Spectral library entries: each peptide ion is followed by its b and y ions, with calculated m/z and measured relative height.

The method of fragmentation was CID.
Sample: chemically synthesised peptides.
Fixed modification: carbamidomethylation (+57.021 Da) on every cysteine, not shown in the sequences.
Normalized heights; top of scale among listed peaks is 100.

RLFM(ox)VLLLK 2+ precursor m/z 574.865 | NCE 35
BEGIN PEAKS
260.1969 | 27% [y_2]
270.1924 | 1% [b_2]
282.6518 | 3% [b_4 2+]
293.2203 | 1% [y_5 2+]
332.1860 | 7% [b_5 2+]
373.2809 | 14% [y_3]
388.7280 | 25% [b_6 2+]
417.2609 | 3% [b_3]
440.2722 | 2% [y_7 2+]
445.2701 | 11% [b_7 2+]
486.3650 | 8% [y_4]
496.8143 | 10% [y_8 2+]
501.8121 | 7% [b_8 2+]
564.2963 | 7% [b_4]
585.4334 | 2% [y_5]
663.3647 | 28% [b_5]
732.4688 | 3% [y_6]
776.4487 | 56% [b_6]
879.5372 | 2% [y_7]
889.5328 | 100% [b_7]
992.6213 | 3% [y_8]
1002.6169 | 72% [b_8]
END PEAKS

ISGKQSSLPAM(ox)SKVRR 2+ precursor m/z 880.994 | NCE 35
BEGIN PEAKS
258.1448 | 1% [b_3]
331.2201 | 1% [y_2]
386.2398 | 11% [b_4]
401.2269 | 3% [b_8 2+]
430.2885 | 5% [y_3]
480.7740 | 1% [y_8 2+]
485.2718 | 1% [b_10 2+]
514.2984 | 28% [b_5]
537.3160 | 1% [y_9 2+]
558.3834 | 13% [y_4]
558.7896 | 13% [b_11 2+]
580.8320 | 3% [y_10 2+]
601.3304 | 28% [b_6]
602.3055 | 2% [b_12 2+]
624.3481 | 14% [y_11 2+]
645.4155 | 26% [y_5]
666.3530 | 1% [b_13 2+]
688.3624 | 35% [b_7]
688.3774 | 35% [y_12 2+]
715.8872 | 1% [b_14 2+]
752.4249 | 14% [y_13 2+]
780.9355 | 33% [y_14 2+]
792.4509 | 24% [y_6]
793.9378 | 16% [b_15 2+]
801.4465 | 93% [b_8]
824.4516 | 31% [y_15 2+]
863.4880 | 100% [y_7]
898.4993 | 4% [b_9]
960.5408 | 37% [y_8]
969.5364 | 7% [b_10]
1073.6248 | 11% [y_9]
1116.5718 | 5% [b_11]
1160.6569 | 6% [y_10]
1203.6038 | 4% [b_12]
1247.6888 | 9% [y_11]
1331.6987 | 5% [b_13]
1375.7474 | 2% [y_12]
1430.7672 | 3% [b_14]
1586.8683 | 76% [b_15]
END PEAKS

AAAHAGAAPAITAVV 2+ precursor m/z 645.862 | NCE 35
BEGIN PEAKS
214.1186 | 1% [b_3]
217.1547 | 1% [y_2]
288.1918 | 1% [y_3]
311.1588 | 1% [b_8 2+]
351.1775 | 1% [b_4]
359.6852 | 1% [b_9 2+]
389.2395 | 2% [y_4]
395.2037 | 1% [b_10 2+]
422.2146 | 1% [b_5]
451.7458 | 1% [b_11 2+]
479.2361 | 1% [b_6]
502.2696 | 4% [b_12 2+]
502.3235 | 4% [y_5]
537.7881 | 40% [b_13 2+]
539.3062 | 1% [y_12 2+]
550.2732 | 1% [b_7]
573.3607 | 6% [y_6]
574.8248 | 1% [y_13 2+]
587.3224 | 100% [b_14 2+]
610.3433 | 1% [y_14 2+]
621.3104 | 4% [b_8]
670.4134 | 3% [y_7]
718.3631 | 1% [b_9]
741.4505 | 1% [y_8]
789.4002 | 1% [b_10]
812.4876 | 1% [y_9]
869.5091 | 1% [y_10]
902.4843 | 7% [b_11]
940.5462 | 1% [y_11]
1003.5320 | 2% [b_12]
1074.5691 | 7% [b_13]
1077.6051 | 1% [y_12]
1148.6422 | 1% [y_13]
1173.6375 | 1% [b_14]
END PEAKS

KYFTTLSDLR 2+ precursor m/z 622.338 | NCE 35
BEGIN PEAKS
175.1190 | 1% [y_1]
288.2030 | 64% [y_2]
292.1656 | 8% [b_2]
321.1683 | 1% [b_5 2+]
403.2243 | 4% [y_7 2+]
403.2299 | 4% [y_3]
421.2263 | 4% [b_7 2+]
439.2340 | 5% [b_3]
478.7398 | 1% [b_8 2+]
490.2620 | 10% [y_4]
535.2819 | 1% [b_9 2+]
540.2817 | 4% [b_4]
558.2902 | 44% [y_9 2+]
603.3461 | 15% [y_5]
641.3293 | 3% [b_5]
704.3937 | 14% [y_6]
754.4134 | 8% [b_6]
805.4414 | 20% [y_7]
841.4454 | 2% [b_7]
952.5098 | 37% [y_8]
956.4724 | 64% [b_8]
1069.5564 | 8% [b_9]
1115.5731 | 100% [y_9]
END PEAKS

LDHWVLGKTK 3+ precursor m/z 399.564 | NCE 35
BEGIN PEAKS
147.1128 | 1% [y_1]
188.6314 | 1% [y_3 2+]
217.1421 | 5% [y_4 2+]
229.1183 | 14% [b_2]
248.1605 | 6% [y_2]
273.6841 | 34% [y_5 2+]
276.6319 | 2% [b_4 2+]
326.1661 | 11% [b_5 2+]
366.1772 | 7% [b_3]
376.2554 | 3% [y_3]
382.7081 | 8% [b_6 2+]
411.2189 | 1% [b_7 2+]
416.2580 | 15% [y_7 2+]
433.2769 | 100% [y_4]
475.2664 | 1% [b_8 2+]
484.7874 | 59% [y_8 2+]
542.3009 | 45% [y_9 2+]
546.3610 | 63% [y_5]
552.2565 | 8% [b_4]
645.4294 | 5% [y_6]
651.3250 | 44% [b_5]
764.4090 | 3% [b_6]
821.4304 | 1% [b_7]
831.5087 | 3% [y_7]
949.5254 | 1% [b_8]
END PEAKS

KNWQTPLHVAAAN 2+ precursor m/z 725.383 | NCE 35
BEGIN PEAKS
204.0979 | 1% [y_2]
243.1452 | 1% [b_2]
275.1350 | 1% [y_3]
346.1721 | 6% [y_4]
348.1954 | 1% [y_7 2+]
378.1954 | 1% [b_6 2+]
429.2245 | 3% [b_3]
445.2405 | 3% [y_5]
447.2456 | 2% [y_9 2+]
503.2669 | 14% [b_8 2+]
511.2749 | 1% [y_10 2+]
552.8011 | 17% [b_9 2+]
557.2831 | 4% [b_4]
582.2994 | 11% [y_6]
588.3196 | 37% [b_10 2+]
604.3146 | 6% [y_11 2+]
623.8382 | 80% [b_11 2+]
658.3307 | 16% [b_5]
659.3568 | 100% [b_12 2+]
661.3360 | 11% [y_12 2+]
695.3835 | 2% [y_7]
755.3835 | 1% [b_6]
792.4363 | 24% [y_8]
868.4676 | 7% [b_7]
893.4839 | 12% [y_9]
1005.5265 | 16% [b_8]
1021.5425 | 3% [y_10]
1104.5948 | 25% [b_9]
1175.6320 | 5% [b_10]
1207.6218 | 5% [y_11]
1246.6691 | 2% [b_11]
1317.7062 | 1% [b_12]
1321.6648 | 7% [y_12]
END PEAKS

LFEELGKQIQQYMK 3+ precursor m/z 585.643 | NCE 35
BEGIN PEAKS
221.1120 | 1% [y_3 2+]
261.1598 | 9% [b_2]
278.1533 | 1% [y_2]
285.1412 | 1% [y_4 2+]
349.1705 | 1% [y_5 2+]
390.2024 | 2% [b_3]
405.7126 | 1% [y_6 2+]
409.2263 | 1% [b_7 2+]
441.2166 | 1% [y_3]
469.7419 | 1% [y_7 2+]
473.2556 | 3% [b_8 2+]
519.2449 | 4% [b_4]
533.7893 | 2% [y_8 2+]
562.3000 | 20% [y_9 2+]
569.2752 | 5% [y_4]
618.8421 | 10% [y_10 2+]
632.3290 | 4% [b_5]
657.8563 | 2% [b_11 2+]
683.3634 | 16% [y_11 2+]
689.3505 | 1% [b_6]
697.3338 | 8% [y_5]
739.3879 | 9% [b_12 2+]
747.8847 | 100% [y_12 2+]
804.9081 | 1% [b_13 2+]
810.4178 | 2% [y_6]
817.4454 | 2% [b_7]
821.4189 | 15% [y_13 2+]
938.4764 | 1% [y_7]
945.5040 | 3% [b_8]
1058.5880 | 1% [b_9]
1123.5929 | 1% [y_9]
1186.6466 | 1% [b_10]
1314.7052 | 1% [b_11]
END PEAKS

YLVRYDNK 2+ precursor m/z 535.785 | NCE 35
BEGIN PEAKS
261.1557 | 41% [y_2]
270.1266 | 1% [y_4 2+]
277.1547 | 7% [b_2]
348.1772 | 1% [y_5 2+]
348.1974 | 1% [b_5 2+]
376.1827 | 2% [y_3]
376.2231 | 2% [b_3]
397.7114 | 2% [y_6 2+]
405.7109 | 1% [b_6 2+]
454.2534 | 3% [y_7 2+]
532.3242 | 1% [b_4]
539.2460 | 1% [y_4]
695.3471 | 6% [y_5]
695.3875 | 6% [b_5]
794.4155 | 14% [y_6]
810.4145 | 100% [b_6]
907.4996 | 2% [y_7]
924.4574 | 11% [b_7]
END PEAKS